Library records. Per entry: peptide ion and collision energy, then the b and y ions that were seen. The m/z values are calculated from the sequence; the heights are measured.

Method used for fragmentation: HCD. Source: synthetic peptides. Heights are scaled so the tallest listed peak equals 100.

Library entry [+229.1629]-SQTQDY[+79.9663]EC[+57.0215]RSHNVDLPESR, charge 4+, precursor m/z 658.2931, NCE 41
175.119,38.0% <y1>
244.627,24.0% <y4^2+>
262.151,79.0% <y2>
317.202,26.0% <b1>
391.194,17.0% <y3>
445.261,61.0% <b2>
488.246,100.0% <y4>
546.308,31.0% <b3>
601.330,87.0% <y5>
605.915,15.0% <b12^3+>
674.367,12.0% <b4>
677.281,11.0% <b14^3+>
716.357,55.0% <y6>
739.303,10.0% <b9^2+>
782.819,10.0% <b10^2+>
789.394,34.0% <b5>
815.426,15.0% <y7>
851.348,13.0% <b11^2+>
929.469,14.0% <y8>
978.899,6.0% <y15^2+>

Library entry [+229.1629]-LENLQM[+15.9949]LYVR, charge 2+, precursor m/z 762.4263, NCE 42
175.119,100.0% <y1>
274.187,15.0% <y2>
343.254,47.0% <b1>
437.251,13.0% <y3>
472.297,44.0% <b2>
550.335,18.0% <y4>
586.340,78.0% <b3>
699.424,48.0% <b4>
827.482,45.0% <b5>
974.518,4.0% <b6>
1087.602,1.0% <b7>

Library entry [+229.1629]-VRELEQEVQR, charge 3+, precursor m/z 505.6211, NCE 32
175.119,67.7% <y1>
303.178,9.7% <y2>
307.695,38.7% <b3^2+>
364.237,19.4% <b4^2+>
402.246,25.8% <y3>
428.758,32.3% <b5^2+>
492.787,29.0% <b6^2+>
531.289,29.0% <y4>
557.309,100.0% <b7^2+>
606.843,48.4% <b8^2+>
659.347,51.6% <y5>
670.872,38.7% <b9^2+>
788.390,22.6% <y6>
856.509,6.5% <b5>
901.474,19.4% <y7>
984.568,6.5% <b6>
1030.516,6.5% <y8>
1113.610,16.1% <b7>
1212.679,6.5% <b8>

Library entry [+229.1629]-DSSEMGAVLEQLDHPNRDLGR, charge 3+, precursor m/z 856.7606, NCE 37
175.119,37.0% <y1>
232.140,6.0% <y2>
345.224,69.0% <y3>
414.228,18.0% <y7^2+>
432.229,10.0% <b2>
460.251,12.0% <y4>
482.757,100.0% <y8^2+>
519.261,12.0% <b3>
540.271,2.0% <y9^2+>
616.353,3.0% <y5>
648.304,44.0% <b4>
660.842,4.0% <y11^2+>
779.344,16.0% <b5>
827.448,9.0% <y7>
836.366,48.0% <b6>
895.469,4.0% <y16^2+>
907.403,77.0% <b7>
960.989,4.0% <y17^2+>
964.507,18.0% <y8>
1006.471,41.0% <b8>
1025.510,2.0% <y18^2+>
1112.542,11.0% <y20^2+>
1119.555,12.0% <b9>
1197.582,5.0% <b20^2+>
1248.598,11.0% <b10>
1376.656,3.0% <b11>
1604.768,8.0% <b13>

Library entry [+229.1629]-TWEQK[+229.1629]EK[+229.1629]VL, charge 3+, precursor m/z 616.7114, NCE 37
231.170,21.9% <y2>
331.218,100.0% <b1>
517.297,34.2% <b2>
537.868,24.4% <y5^2+>
566.332,29.3% <b5^2+>
588.428,65.9% <y3>
601.897,75.6% <y6^2+>
630.853,58.5% <b6^2+>
646.340,70.8% <b3>
666.419,41.5% <y7^2+>
717.471,39.0% <y4>
759.458,97.6% <y8^2+>
774.398,21.9% <b4>
809.482,12.2% <b7^2+>
1074.729,4.9% <y5>
1131.656,2.4% <b5>
1202.787,4.9% <y6>
1260.699,2.4% <b6>

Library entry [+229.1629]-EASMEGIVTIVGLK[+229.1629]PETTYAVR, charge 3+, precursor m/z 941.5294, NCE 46
175.119,40.0% <y1>
274.187,5.0% <y2>
345.224,4.0% <y3>
359.213,48.0% <b1>
430.250,27.0% <b2>
508.288,5.0% <y4>
517.282,48.0% <b3>
609.336,5.0% <y5>
648.322,28.0% <b4>
710.383,14.0% <y6>
777.365,35.0% <b5>
834.386,100.0% <b6>
839.426,2.0% <y7>
936.479,22.0% <y8>
947.471,34.0% <b7>
1046.539,14.0% <b8>
1147.587,5.0% <b9>
1293.736,2.0% <y9>
1406.820,2.0% <y10>
1463.842,4.0% <y11>
1562.910,2.0% <y12>
1777.042,2.0% <y14>